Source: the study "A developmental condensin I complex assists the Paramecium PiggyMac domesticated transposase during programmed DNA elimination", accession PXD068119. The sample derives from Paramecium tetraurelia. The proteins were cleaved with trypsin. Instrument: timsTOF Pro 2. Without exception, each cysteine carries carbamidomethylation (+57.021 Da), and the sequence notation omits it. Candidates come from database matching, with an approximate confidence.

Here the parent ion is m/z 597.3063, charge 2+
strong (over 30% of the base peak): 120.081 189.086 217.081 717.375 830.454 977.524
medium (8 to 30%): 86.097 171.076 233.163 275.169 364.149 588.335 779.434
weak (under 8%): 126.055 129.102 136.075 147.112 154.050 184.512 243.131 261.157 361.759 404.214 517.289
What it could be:
#1 SEFLEALEGAK [very high]
PTMs: none
Elemental formula: C53H84N12O19
Calculated monoisotopic mass: 1192.5976 Da
Explained intensity: 93%
Precursor neutral mass: 1192.598 Da
Residues whose order the peaks leave open: S1-E2, G9-A10
Ions assigned: 717.375 y7, 217.081 b2, 977.524 y9, 120.081 immonium F, 189.086 a2, 830.454 y8, 588.335 y6, 364.149 b3, 233.163 internal FL-CO, 275.169 y3, 86.097 immonium L/I, 404.214 y4, 261.157 internal FL, 129.102 y1-H2O, 517.289 y5, 243.131 internal LE, 147.112 y1